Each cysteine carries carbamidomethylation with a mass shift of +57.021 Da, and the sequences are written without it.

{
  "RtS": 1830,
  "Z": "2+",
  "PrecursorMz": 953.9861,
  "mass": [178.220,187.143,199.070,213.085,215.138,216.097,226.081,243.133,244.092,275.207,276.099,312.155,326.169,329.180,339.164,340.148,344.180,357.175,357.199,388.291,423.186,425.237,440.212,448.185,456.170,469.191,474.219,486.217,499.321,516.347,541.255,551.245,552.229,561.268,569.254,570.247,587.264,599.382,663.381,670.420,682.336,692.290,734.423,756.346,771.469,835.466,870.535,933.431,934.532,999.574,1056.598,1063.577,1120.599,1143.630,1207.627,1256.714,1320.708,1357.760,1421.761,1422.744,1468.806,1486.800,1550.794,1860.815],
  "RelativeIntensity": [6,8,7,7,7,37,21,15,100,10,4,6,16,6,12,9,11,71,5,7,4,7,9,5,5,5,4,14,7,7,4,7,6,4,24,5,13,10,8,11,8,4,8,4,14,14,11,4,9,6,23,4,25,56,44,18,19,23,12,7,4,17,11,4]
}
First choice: NEIETISGEVTAM(+15.99)QIKK
Reliability: 99%
Mods: oxidation on M13
Chemical formula: C80H139N21O30S
Calculated monoisotopic mass: 1905.9717 Da
Precursor mass error: -7.4 ppm
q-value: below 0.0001
Protein: Uncharacterized protein (Fjoh_0504, A5FMM2)
Order not shown by the fragments: N1-E2
Peak assignments: int TI-CO at 187.14 | int TI at 215.14 | a2 at 216.10 | b2-H2O at 226.08 | int EI at 243.13 | b2 at 244.09 | y2 at 275.21 | int M(+15.99)Q at 276.10 | int IET-H2O at 326.17 | a3 at 329.18 | b3-H2O at 339.16 | b3-NH3 at 340.15 | int IET at 344.18 | b3 at 357.18 | y3 at 388.29 | int TAM(+15.99)Q at 448.19 | b4-NH3 at 469.19 | b4 at 486.22 | y4-NH3 at 499.32 | y4 at 516.35 | b5-H2O at 569.25 | b5 at 587.26 | y5-CH4SO at 599.38 | y5 at 663.38 | y6-CH4SO at 670.42 | b6-H2O at 682.34 | y6 at 734.42 | y7-CH4SO at 771.47 | y7 at 835.47 | y8-CH4SO at 870.54 | y8 at 934.53 | y9-CH4SO at 999.57 | y10-CH4SO at 1056.60 | y9 at 1063.58 | y10 at 1120.60 | y11-CH4SO at 1143.63 | y11 at 1207.63 | y12-CH4SO at 1256.71 | y12 at 1320.71 | y13-CH4SO at 1357.76 | y13 at 1421.76 | y14-CH4SO at 1486.80 | y14 at 1550.79

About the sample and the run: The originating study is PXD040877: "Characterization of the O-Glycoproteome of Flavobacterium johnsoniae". Derived from Flavobacterium johnsoniae UW101. The sample: strain: UW101; material: soluble fraction; extract: SDS-PAGE gel bands, trypsin digest. Enzymatic digestion was performed using trypsin. The measurements were made on Orbitrap Fusion Lumos.